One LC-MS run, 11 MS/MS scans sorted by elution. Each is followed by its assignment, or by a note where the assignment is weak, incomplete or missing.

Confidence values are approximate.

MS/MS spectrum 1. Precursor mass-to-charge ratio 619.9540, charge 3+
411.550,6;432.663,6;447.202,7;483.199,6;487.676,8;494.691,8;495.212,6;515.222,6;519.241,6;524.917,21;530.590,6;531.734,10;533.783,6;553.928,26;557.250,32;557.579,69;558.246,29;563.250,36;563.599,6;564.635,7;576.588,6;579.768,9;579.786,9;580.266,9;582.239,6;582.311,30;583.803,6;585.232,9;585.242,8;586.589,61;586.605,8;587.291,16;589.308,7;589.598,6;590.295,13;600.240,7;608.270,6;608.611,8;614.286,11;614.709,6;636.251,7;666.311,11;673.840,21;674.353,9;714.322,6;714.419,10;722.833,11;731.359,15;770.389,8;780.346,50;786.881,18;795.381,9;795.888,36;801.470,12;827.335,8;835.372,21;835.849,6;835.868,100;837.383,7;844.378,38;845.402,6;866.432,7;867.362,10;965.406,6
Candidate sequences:
1. GIQDNS(ph)PQHSVENKPK	probable
Modified residues: phosphorylation on S6
Elemental formula: C74H121N24O30P
Residues whose order the peaks leave open: G1-I2, N5-S6, Q8-S10, V11-K16
Explained peaks: 533.783 [y9(2+)] | 563.250 [y14(3+)] | 582.311 [y10(2+)] | 587.291 [prec-H3PO4(3+)] | 614.286 [prec-NH3(3+)] | 673.840 [y12-H3PO4(2+)] | 714.322 [y12-NH3(2+)] | 714.419 [y6] | 722.833 [y12(2+)] | 731.359 [y13-H3PO4(2+)] | 780.346 [y13(2+)] | 795.381 [y14-H3PO4(2+)] | 835.372 [y14-H2O(2+)] | 835.868 [y14-NH3(2+)] | 844.378 [y14(2+)]

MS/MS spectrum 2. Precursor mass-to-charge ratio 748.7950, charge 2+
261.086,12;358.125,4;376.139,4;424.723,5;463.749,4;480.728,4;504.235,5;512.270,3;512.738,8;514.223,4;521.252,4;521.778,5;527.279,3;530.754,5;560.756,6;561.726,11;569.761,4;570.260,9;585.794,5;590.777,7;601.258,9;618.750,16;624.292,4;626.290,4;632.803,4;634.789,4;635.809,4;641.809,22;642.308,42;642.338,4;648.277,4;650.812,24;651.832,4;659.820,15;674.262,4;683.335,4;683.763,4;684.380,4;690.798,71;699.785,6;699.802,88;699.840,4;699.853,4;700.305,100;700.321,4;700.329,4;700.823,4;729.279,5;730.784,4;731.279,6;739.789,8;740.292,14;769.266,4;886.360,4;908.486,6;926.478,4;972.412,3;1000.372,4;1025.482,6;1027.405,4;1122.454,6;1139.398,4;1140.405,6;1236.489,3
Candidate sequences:
1. MENPKES(ph)SSS(ph)LK	likely
2. MENPKES(ph)SS(ph)SLK	unlikely
These differ only in where the modification sits.
Explained peaks, taking the likeliest candidate: 261.086 [b2] | 512.738 [y9-H3PO4(2+)] | 514.223 [y4] | 561.726 [y9(2+)] | 569.761 [y10-H3PO4(2+)] | 601.258 [y5] | 618.750 [y10(2+)] | 674.262 [y11-H2O(2+)] | 699.802 [prec-H3PO4(2+)] | 700.305 [prec-H3PO4(2+) 13C] | 739.789 [prec-H2O(2+)] | 740.292 [prec-H2O(2+) 13C] | 972.412 [b9-H3PO4] | 1122.454 [y9] | 1139.398 [b10-H3PO4] | 1140.405 [b10-H3PO4 13C] | 1236.489 [y10]

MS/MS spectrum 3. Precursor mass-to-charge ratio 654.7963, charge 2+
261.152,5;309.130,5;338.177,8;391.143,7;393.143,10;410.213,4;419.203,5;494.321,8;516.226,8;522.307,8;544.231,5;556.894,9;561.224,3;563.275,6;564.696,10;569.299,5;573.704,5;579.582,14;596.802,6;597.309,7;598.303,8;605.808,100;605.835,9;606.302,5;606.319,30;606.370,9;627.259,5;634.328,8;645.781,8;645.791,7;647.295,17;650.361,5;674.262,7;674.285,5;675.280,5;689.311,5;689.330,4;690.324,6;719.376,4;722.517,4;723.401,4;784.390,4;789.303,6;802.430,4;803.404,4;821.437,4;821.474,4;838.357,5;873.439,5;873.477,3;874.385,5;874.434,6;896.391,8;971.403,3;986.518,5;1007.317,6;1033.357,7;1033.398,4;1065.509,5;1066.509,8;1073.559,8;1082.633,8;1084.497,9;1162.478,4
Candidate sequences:
1. HSLALGS(ph)ATEDK	probable
2. HSLALGSAT(ph)EDK	unlikely
These differ only in where the modification sits.
Modified residues: phosphorylation on S7
Elemental formula: C51H86N15O23P
Residues whose order the peaks leave open: H1-S2, A4-L5, G6-S7, A8-D11
Explained peaks, taking the likeliest candidate: 338.177 [b3] | 522.307 [b5] | 563.275 [y5] | 605.808 [prec-H3PO4(2+)] | 645.791 [prec-H2O(2+)] | 689.311 [y7-H3PO4] | 719.376 [b8-H3PO4] | 873.439 [y9-H3PO4] | 971.403 [y9] | 986.518 [y10-H3PO4] | 1073.559 [y11-H3PO4] | 1084.497 [y10] | 1162.478 [b11]

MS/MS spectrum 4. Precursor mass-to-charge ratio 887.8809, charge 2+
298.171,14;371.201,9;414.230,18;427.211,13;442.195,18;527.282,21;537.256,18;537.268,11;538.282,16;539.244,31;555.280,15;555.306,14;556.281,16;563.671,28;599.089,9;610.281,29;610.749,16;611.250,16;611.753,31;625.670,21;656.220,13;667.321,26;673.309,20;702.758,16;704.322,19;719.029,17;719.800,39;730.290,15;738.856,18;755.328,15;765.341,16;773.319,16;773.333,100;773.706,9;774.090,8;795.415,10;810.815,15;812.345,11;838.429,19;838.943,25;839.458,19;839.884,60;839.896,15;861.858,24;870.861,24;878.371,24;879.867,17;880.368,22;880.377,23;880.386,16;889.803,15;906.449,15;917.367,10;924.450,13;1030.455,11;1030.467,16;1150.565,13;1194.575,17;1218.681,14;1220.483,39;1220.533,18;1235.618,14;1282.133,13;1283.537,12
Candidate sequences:
1. TQPDLPATTY(ph)DSETR	likely
2. TQPDLPATTYDS(ph)ETR	unlikely
These differ only in where the modification sits.
Explained peaks, taking the likeliest candidate: 442.195 [b4] | 527.282 [a5] | 537.268 [b5-H2O] | 555.280 [b5] | 610.749 [y10(2+)] | 611.250 [y10(2+) 13C] | 773.333 [y13(2+)] | 1220.483 [y10] | 1283.537 [b11]

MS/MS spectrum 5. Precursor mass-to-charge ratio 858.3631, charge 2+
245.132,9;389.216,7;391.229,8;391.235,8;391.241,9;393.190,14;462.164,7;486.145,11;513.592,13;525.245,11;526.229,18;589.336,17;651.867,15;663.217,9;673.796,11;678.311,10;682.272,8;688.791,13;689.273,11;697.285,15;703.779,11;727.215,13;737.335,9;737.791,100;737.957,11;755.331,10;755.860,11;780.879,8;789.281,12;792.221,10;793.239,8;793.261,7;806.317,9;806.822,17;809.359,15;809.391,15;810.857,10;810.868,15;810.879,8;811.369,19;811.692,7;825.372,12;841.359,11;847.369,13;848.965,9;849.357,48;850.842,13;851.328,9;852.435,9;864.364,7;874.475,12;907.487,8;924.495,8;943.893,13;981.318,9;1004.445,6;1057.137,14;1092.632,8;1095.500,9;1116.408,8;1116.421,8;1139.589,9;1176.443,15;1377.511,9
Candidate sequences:
1. YS(ph)MDNTPHTPTPFK	likely
2. YSMDNT(ph)PHTPTPFK	unlikely
These differ only in where the modification sits.
Explained peaks, taking the likeliest candidate: 391.235 [y3] | 589.336 [y5] | 792.221 [b6] | 849.357 [prec-H2O(2+)] | 924.495 [y8] | 1139.589 [y10]

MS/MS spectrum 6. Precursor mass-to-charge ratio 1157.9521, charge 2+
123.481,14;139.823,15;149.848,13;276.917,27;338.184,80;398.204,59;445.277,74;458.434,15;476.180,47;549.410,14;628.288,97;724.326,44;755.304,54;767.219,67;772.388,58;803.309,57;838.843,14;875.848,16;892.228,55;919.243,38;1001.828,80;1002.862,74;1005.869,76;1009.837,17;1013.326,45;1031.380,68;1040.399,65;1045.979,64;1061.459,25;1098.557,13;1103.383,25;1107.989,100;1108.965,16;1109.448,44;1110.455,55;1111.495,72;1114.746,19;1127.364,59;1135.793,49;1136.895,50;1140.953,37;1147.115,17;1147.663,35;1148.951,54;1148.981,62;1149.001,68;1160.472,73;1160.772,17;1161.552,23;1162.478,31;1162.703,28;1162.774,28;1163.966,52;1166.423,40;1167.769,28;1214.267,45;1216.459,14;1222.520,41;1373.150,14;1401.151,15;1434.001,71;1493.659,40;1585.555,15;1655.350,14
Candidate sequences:
1. GPVSGTEPEPVY(ph)S(ph)MEAADYR	probable
Modified residues: phosphorylation on Y12 and phosphorylation on S13
Elemental formula: C93H141N23O40P2S
Residues whose order the peaks leave open: G1-V3, S4-G5, T6-E7, P8-M14, E15-D18, Y19-R20
Explained peaks: 338.184 [y2] | 398.204 [b5] | 628.288 [b7] | 724.326 [y6] | 1031.380 [y17(2+)] | 1108.965 [prec-H3PO4(2+)] | 1148.951 [prec-H2O(2+)]

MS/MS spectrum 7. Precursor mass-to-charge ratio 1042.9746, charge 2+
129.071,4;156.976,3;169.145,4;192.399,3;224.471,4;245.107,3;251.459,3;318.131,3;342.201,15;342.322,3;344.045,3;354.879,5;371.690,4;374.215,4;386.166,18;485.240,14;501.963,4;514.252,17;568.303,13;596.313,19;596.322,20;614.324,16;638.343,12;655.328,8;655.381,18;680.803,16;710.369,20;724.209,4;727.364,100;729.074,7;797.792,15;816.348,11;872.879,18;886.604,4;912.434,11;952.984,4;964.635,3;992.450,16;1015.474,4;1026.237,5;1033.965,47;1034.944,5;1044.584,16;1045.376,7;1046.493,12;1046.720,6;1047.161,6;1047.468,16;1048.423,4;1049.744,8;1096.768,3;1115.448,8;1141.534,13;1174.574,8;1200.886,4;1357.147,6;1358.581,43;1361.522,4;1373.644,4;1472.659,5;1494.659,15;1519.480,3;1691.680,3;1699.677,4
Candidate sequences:
1. IEVGDVNPSETQY(ph)ISEPK	likely
2. IEVGDVNPSETQYIS(ph)EPK	unlikely
These differ only in where the modification sits.
Explained peaks, taking the likeliest candidate: 318.131 [internal-SET] | 342.201 [b3] | 386.166 [internal-GDVN] | 514.252 [b5] | 727.364 [b7] | 816.348 [y6] | 1033.965 [prec-H2O(2+)] | 1141.534 [b11] | 1358.581 [y11] | 1472.659 [y12]

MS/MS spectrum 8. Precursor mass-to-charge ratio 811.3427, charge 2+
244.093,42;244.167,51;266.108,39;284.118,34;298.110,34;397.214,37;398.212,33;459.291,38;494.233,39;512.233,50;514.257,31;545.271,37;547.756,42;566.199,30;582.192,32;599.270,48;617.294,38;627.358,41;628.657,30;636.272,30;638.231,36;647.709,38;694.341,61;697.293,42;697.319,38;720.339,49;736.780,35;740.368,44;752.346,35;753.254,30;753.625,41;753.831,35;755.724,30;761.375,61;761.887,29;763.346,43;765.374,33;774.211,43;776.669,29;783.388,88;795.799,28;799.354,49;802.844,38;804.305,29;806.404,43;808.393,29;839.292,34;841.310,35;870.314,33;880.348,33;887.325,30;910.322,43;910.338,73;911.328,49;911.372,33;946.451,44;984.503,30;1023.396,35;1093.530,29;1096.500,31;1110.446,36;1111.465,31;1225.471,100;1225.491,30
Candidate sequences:
1. DPALDSLAY(ph)EYER	possible
2. DPALDSLAYEY(ph)ER	possible
These differ only in where the modification sits.
Explained peaks, taking the likeliest candidate: 266.108 [b3-H2O] | 397.214 [b4] | 494.233 [b5-H2O] | 512.233 [b5] | 599.270 [b6] | 694.341 [b7-H2O] | 753.831 [y12(2+)] | 765.374 [b8-H2O] | 783.388 [b8] | 802.844 [prec-NH3(2+)] | 839.292 [y5] | 910.338 [y6] | 1110.446 [y8] | 1225.471 [y9]

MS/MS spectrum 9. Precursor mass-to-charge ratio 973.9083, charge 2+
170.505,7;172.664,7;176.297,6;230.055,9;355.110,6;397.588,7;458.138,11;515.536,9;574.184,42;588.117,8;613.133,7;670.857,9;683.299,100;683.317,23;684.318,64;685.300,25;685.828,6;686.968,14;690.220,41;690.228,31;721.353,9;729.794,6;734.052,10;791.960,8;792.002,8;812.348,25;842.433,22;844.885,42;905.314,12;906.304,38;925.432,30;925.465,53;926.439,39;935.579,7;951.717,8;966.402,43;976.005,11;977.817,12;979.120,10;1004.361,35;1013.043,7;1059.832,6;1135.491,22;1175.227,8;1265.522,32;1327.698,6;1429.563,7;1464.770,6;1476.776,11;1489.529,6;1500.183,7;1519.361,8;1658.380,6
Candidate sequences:
1. SGDVY(ph)SFSVLEPHGC(cam)GR	possible
2. S(ph)GDVYSFSVLEPHGC(cam)GR	unlikely
3. SGDVYS(ph)FSVLEPHGC(cam)GR	unlikely
These differ only in where the modification sits.
Explained peaks, taking the likeliest candidate: 683.299 [y6] | 812.348 [y7] | 905.314 [b8-H2O] | 925.432 [y8] | 1004.361 [b9-H2O] | 1135.491 [b10]

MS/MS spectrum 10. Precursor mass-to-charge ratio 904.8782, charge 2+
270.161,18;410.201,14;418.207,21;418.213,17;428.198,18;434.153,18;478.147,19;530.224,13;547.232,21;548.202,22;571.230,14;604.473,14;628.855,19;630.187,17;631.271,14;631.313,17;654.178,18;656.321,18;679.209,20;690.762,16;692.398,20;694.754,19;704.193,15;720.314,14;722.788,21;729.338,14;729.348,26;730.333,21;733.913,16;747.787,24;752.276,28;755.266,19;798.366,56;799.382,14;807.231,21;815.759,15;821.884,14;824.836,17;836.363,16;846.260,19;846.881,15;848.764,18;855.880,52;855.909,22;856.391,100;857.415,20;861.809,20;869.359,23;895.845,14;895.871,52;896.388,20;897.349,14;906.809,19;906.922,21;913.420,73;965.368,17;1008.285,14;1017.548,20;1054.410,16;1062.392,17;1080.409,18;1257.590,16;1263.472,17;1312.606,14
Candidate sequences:
1. APSDTGSLS(ph)PPWDQDR	probable
Modified residues: phosphorylation on S9
Elemental formula: C73H110N21O31P
Residues whose order the peaks leave open: P2-L8, P10-D13, Q14-R16
Explained peaks: 418.207 [y3] | 729.338 [b8] | 798.366 [b9-H3PO4] | 855.880 [prec-H3PO4(2+)] | 869.359 [y15(2+)] | 895.871 [prec-H2O(2+)] | 896.388 [y7-NH3] | 913.420 [y7] | 1062.392 [y8-H2O] | 1080.409 [y8]

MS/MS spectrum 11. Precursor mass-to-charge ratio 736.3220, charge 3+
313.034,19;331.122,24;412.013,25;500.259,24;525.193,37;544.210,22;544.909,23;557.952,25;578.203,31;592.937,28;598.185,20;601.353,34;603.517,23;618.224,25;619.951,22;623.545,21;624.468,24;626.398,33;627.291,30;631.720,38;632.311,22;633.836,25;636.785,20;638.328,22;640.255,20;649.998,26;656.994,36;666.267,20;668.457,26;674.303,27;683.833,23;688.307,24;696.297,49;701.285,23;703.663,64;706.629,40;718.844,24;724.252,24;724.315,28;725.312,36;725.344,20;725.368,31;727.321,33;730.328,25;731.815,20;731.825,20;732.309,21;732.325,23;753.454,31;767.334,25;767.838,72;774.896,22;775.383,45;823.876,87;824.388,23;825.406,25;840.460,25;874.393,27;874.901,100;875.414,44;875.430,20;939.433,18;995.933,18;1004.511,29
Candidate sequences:
1. ESDQTLAALLS(ph)PKES(ph)SGGEK	possible
2. ESDQTLAALLS(ph)PKESS(ph)GGEK	unlikely
3. ESDQTLAALLSPKES(ph)S(ph)GGEK	unlikely
These differ only in where the modification sits.
Explained peaks, taking the likeliest candidate: 331.122 [internal-SDQ] | 674.303 [b6] | 696.297 [y12(2+)] | 703.663 [prec-H3PO4(3+)] | 727.321 [b7-H2O] | 731.815 [y13(2+)] | 767.334 [y14(2+)] | 823.876 [y15(2+)] | 825.406 [y16-H3PO4(2+)] | 874.393 [y16(2+)] | 995.933 [y18(2+)]

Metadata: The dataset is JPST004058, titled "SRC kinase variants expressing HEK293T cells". The sample was taken from Homo sapiens. Recorded for this sample: strain: HEK293T; material: cell lysate; extract: TiO2 phosphopeptide enrichment. The protease here was trypsin.